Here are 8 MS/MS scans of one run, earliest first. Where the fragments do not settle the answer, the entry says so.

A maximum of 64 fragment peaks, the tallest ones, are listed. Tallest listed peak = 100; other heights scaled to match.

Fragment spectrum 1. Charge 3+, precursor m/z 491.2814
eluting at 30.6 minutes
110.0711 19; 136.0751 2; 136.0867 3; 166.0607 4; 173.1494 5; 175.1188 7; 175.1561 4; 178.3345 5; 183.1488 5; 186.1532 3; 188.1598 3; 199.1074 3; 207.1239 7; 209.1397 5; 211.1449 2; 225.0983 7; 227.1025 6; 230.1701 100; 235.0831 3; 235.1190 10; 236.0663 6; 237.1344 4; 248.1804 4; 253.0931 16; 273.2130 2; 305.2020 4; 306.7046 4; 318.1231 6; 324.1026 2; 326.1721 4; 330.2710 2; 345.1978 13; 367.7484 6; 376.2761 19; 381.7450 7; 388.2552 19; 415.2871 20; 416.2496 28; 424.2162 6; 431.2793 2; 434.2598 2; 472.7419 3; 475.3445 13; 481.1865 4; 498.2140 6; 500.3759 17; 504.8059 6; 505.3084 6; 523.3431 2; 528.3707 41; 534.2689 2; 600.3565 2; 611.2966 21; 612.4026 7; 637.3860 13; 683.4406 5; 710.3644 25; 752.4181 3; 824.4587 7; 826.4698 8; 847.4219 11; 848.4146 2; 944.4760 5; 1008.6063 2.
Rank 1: K(tmt)GLPHVIYC(cam)R (good)
Mods: a TMT 6/10/11-plex tag on K1 and carbamidomethylation on C9
Ions assigned:
175.1188,y(1)+
498.2140,y(3)+
611.2966,y(4)+
710.3644,y(5)+
847.4219,y(6)+
424.2162,y(6)++
944.4760,y(7)+
472.7419,y(7)++
415.2871,b(2)+
528.3707,b(3)+
381.7450,b(5)++
431.2793,b(6)++
318.1231,y(2)-NH3+
481.1865,y(3)-NH3+
330.2710,a(1)+
500.3759,a(3)+
110.0711,imm H
136.0751,imm Y
230.1701,intact tag

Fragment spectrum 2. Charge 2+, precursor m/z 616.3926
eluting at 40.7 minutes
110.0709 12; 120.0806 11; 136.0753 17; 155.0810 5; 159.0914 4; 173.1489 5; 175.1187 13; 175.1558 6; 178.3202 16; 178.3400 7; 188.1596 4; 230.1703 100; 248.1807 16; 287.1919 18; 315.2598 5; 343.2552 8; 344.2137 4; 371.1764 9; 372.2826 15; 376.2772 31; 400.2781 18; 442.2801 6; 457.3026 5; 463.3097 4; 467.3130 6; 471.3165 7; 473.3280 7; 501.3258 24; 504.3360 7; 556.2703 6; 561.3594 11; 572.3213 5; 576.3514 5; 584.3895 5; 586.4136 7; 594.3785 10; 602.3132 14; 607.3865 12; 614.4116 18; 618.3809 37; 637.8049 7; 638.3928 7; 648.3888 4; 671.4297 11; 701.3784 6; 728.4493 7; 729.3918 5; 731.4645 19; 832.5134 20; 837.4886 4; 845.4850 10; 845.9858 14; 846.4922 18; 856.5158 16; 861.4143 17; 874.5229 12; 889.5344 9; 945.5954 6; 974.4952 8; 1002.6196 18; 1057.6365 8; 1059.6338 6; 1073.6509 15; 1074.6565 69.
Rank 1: (tmt)-GLTLGGQK(tmt) (firm)
Mods: a TMT 6/10/11-plex tag on the N-terminus and a TMT 6/10/11-plex tag on K8
Ions assigned:
376.2772,y(1)+
504.3360,y(2)+
561.3594,y(3)+
618.3809,y(4)+
731.4645,y(5)+
832.5134,y(6)+
945.5954,y(7)+
287.1919,b(1)+
400.2781,b(2)+
501.3258,b(3)+
614.4116,b(4)+
671.4297,b(5)+
728.4493,b(6)+
856.5158,b(7)+
372.2826,a(2)+
473.3280,a(3)+
586.4136,a(4)+
607.3865,p-H2O++
230.1703,intact tag

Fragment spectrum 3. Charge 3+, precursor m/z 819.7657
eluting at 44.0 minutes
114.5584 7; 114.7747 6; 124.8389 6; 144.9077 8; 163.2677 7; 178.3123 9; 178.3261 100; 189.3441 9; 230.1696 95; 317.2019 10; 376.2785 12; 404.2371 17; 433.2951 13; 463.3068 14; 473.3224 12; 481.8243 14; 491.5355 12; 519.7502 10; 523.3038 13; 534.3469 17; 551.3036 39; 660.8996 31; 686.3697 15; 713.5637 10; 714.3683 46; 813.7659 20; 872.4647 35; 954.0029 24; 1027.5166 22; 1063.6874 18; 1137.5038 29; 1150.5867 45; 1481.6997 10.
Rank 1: (tmt)-SSFYPD(-h2o)GGDQETAK(tmt)TGK(tmt) (tentative); else (tmt)-SSFYPDGGD(-h2o)QETAK(tmt)TGK(tmt) (tentative)
Ions assigned under the best match:
376.2785,y(1)+
433.2951,y(2)+
534.3469,y(3)+
481.8243,y(5)++
1063.6874,y(6)+
660.8996,y(8)++
872.4647,y(13)++
954.0029,y(14)++
317.2019,b(1)+
404.2371,b(2)+
551.3036,b(3)+
714.3683,b(4)+
1137.5038,b(9)+
523.3038,a(3)+
686.3697,a(4)+
813.7659,p-H2O+++
230.1696,intact tag

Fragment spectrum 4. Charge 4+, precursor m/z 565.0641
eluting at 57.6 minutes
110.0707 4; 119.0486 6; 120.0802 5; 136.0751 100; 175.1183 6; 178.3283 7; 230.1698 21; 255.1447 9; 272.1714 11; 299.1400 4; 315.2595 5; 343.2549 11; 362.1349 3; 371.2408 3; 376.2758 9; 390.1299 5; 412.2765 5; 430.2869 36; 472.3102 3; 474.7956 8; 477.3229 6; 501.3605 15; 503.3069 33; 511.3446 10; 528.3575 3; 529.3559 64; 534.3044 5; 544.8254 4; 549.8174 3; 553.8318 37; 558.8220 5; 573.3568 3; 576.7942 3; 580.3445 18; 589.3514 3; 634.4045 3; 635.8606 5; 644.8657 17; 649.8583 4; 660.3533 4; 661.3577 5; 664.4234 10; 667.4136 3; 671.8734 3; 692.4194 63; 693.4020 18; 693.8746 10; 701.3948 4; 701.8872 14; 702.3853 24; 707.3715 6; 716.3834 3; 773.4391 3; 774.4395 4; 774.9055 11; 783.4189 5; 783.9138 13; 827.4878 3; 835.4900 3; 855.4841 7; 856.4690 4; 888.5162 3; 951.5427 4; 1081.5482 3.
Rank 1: (tmt)-ISVYYNEAT(-h2o)GGK(tmt)YVPR (fair); else (tmt)-ISVYYNE(-h2o)ATGGK(tmt)YVPR (speculative)
Ions assigned under the best match:
175.1183,y(1)+
272.1714,y(2)+
371.2408,y(3)+
534.3044,y(4)+
474.7956,y(6)++
503.3069,y(7)++
544.8254,y(8)++
580.3445,y(9)++
644.8657,y(10)++
701.8872,y(11)++
783.4189,y(12)++
343.2549,b(1)+
430.2869,b(2)+
529.3559,b(3)+
692.4194,b(4)+
855.4841,b(5)+
255.1447,y(2)-NH3+
635.8606,y(10)-H2O++
774.9055,y(12)-NH3++
412.2765,b(2)-H2O+
511.3446,b(3)-H2O+
1081.5482,b(7)-NH3+
315.2595,a(1)+
501.3605,a(3)+
664.4234,a(4)+
827.4878,a(5)+
472.3102,int GGK(tmt)
136.0751,imm Y
230.1698,intact tag

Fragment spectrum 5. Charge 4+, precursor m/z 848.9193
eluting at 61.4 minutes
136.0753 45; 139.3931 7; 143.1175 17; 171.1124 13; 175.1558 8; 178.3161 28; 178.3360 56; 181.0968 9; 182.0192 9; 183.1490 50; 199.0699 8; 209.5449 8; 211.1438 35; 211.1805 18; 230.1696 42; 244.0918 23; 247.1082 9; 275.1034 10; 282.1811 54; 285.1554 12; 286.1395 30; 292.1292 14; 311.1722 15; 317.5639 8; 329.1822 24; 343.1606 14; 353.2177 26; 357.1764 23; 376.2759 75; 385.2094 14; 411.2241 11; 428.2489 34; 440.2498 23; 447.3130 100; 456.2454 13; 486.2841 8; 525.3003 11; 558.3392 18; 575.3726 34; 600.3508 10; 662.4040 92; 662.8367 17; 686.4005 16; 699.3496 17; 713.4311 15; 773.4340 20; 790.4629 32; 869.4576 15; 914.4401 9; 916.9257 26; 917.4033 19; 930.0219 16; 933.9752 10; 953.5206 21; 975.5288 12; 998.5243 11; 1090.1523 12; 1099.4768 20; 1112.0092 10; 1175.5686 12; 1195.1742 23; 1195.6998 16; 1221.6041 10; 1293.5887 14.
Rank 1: VADGLPLAASMQEDEQSGRDLQQYQSQAK(tmt) (good)
Mods: a TMT 6/10/11-plex tag on K29
Ions assigned:
376.2759,y(1)+
447.3130,y(2)+
575.3726,y(3)+
662.4040,y(4)+
790.4629,y(5)+
953.5206,y(6)+
869.4576,y(13)++
171.1124,b(2)+
286.1395,b(3)+
343.1606,b(4)+
456.2454,b(5)+
558.3392,y(3)-NH3+
773.4340,y(5)-NH3+
1175.5686,y(18)-NH3++
1293.5887,b(24)-NH3++
143.1175,a(2)+
428.2489,a(5)+
244.0918,int ADG
282.1811,int PLA
353.2177,int PLAA
357.1764,int DLQ
440.2498,int PLAAS
136.0753,imm Y
230.1696,intact tag

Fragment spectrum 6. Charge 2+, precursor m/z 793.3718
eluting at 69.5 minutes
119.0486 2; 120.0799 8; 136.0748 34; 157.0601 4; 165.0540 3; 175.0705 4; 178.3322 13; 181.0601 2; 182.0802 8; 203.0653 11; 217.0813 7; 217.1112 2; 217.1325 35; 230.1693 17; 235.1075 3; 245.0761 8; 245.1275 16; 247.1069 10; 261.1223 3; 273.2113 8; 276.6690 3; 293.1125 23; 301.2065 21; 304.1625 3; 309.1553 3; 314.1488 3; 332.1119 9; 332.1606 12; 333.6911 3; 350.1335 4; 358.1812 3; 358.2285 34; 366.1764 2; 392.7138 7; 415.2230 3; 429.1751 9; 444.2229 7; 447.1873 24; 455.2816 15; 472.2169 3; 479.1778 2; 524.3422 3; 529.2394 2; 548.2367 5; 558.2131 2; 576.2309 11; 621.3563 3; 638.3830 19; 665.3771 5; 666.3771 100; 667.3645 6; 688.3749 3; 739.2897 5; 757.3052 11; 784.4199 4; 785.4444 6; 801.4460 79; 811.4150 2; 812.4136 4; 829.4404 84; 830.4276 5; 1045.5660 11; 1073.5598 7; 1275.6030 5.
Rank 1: (tmt)-AGPPNYPFSDEY (firm)
Mods: a TMT 6/10/11-plex tag on the N-terminus
Ions assigned:
182.0802,y(1)+
757.3052,y(6)+
301.2065,b(1)+
358.2285,b(2)+
455.2816,b(3)+
666.3771,b(5)+
829.4404,b(6)+
1073.5598,b(8)+
293.1125,y(2)-H2O+
739.2897,y(6)-H2O+
812.4136,b(6)-NH3+
273.2113,a(1)+
638.3830,a(5)+
801.4460,a(6)+
1045.5660,a(8)+
175.0705,int SD-CO
203.0653,int SD
217.0813,int DE-CO
217.1325,int PF-CO
235.1075,int FS
245.0761,int DE
245.1275,int PF
261.1223,int YP
309.1553,int PPN
314.1488,int PFS-H2O
332.1606,int PFS
350.1335,int FSD
366.1764,int GPPN
447.1873,int PFSD
472.2169,int PPNY
479.1778,int FSDE
576.2309,int PFSDE
120.0799,imm F
136.0748,imm Y
230.1693,intact tag

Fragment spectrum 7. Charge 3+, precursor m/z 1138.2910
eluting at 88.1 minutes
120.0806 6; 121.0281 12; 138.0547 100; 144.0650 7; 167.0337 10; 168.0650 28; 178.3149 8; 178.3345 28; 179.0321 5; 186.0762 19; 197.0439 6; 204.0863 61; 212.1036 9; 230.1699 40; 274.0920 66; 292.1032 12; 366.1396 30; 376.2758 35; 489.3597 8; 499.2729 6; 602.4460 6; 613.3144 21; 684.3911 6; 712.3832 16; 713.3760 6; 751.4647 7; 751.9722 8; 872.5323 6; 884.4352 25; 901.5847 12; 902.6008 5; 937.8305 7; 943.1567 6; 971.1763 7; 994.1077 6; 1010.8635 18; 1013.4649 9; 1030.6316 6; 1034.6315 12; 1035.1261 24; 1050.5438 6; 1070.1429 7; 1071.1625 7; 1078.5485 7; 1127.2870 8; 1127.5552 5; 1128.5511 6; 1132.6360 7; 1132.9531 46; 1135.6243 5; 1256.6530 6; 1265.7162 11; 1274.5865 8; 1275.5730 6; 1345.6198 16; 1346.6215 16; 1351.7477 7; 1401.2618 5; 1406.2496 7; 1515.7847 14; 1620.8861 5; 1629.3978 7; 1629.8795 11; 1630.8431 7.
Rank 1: (tmt)-D(-h2o)ATNVGDEGGFAPNILENK(tmt)EGLELLK(tmt) (tentative); else (tmt)-DAT(-h2o)NVGDEGGFAPNILENK(tmt)EGLELLK(tmt) (speculative)
Ions assigned under the best match:
376.2758,y(1)+
489.3597,y(2)+
602.4460,y(3)+
901.5847,y(6)+
1030.6316,y(7)+
751.4647,y(9)++
872.5323,y(11)++
1034.6315,y(14)++
1070.1429,y(15)++
499.2729,b(3)+
613.3144,b(4)+
712.3832,b(5)+
884.4352,b(7)+
1013.4649,b(8)+
1274.5865,b(11)+
1345.6198,b(12)+
1256.6530,b(20)++
684.3911,a(5)+
1132.6360,p-NH3+++
120.0806,imm F
230.1699,intact tag
751.9722,y(9)++ iso1
1035.1261,y(14)++ iso1
1346.6215,b(12)+ iso1

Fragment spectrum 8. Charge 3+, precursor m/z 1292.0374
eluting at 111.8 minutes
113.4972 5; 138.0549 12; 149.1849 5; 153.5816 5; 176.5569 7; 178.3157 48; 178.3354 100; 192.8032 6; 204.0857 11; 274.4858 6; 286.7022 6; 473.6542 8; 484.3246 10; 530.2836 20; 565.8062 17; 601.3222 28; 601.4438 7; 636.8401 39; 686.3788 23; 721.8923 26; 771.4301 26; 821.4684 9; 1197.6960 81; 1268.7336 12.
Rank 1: (tmt)-GSSGASVAAAAAAAVAVVESM(ox)VTATEVAPPPPPVEVPIR as its M+2 isotope (tentative)
Ions assigned:
484.3246,y(4)+
1197.6960,y(11)+
1268.7336,y(12)+

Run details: organism=Homo sapiens. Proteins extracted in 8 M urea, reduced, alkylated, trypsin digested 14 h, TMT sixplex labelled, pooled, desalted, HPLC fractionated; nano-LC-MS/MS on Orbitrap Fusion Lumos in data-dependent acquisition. Conditions of this sample: material: cultured cells. Protease for the digest: trypsin. Mass spectrometer Orbitrap Fusion Lumos, fragmentation HCD.